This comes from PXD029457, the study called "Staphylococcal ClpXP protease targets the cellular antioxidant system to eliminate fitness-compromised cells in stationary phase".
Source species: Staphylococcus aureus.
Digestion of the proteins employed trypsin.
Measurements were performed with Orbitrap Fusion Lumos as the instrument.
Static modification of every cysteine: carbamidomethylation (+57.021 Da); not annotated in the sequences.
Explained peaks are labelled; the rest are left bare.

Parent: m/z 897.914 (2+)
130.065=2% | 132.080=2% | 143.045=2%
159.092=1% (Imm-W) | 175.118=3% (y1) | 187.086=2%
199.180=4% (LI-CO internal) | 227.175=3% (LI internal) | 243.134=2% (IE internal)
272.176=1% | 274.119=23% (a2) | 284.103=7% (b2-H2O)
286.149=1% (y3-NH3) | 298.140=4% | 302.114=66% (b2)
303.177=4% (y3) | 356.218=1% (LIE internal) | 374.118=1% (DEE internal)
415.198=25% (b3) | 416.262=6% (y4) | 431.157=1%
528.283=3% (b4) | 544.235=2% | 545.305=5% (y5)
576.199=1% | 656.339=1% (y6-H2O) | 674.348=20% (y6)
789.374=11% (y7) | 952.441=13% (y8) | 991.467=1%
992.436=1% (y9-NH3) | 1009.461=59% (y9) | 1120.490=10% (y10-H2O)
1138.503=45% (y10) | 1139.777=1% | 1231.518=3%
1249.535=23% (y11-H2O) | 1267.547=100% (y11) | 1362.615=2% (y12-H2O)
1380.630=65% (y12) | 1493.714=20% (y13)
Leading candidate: DWLIEEGYDEELGAR [0.99]
Modified residues: none
Elemental formula: C79H115N19O29
Bond coverage: 12 of 14
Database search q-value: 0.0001
Taxon: Staphylococcus aureus
Residues the ladder does not order: D1-W2, G13-A14